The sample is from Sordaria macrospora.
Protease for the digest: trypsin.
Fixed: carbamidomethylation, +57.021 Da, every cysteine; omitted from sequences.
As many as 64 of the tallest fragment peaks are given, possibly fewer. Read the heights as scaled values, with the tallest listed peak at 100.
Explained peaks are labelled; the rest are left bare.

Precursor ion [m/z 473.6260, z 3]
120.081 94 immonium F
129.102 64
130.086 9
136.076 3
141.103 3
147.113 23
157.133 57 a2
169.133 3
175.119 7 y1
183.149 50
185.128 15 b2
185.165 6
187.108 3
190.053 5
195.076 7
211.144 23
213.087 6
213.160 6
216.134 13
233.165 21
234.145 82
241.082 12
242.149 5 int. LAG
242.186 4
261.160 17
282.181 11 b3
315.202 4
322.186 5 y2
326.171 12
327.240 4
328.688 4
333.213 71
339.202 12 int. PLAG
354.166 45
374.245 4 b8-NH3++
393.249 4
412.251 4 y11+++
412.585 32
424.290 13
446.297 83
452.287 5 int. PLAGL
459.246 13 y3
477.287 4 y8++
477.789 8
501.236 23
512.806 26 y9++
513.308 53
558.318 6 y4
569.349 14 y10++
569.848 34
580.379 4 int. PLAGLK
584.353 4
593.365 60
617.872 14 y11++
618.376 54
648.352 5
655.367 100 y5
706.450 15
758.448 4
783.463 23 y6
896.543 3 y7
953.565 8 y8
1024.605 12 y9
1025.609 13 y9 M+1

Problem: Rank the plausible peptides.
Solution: ALPLAGLKPVHFR
P(correct): 99%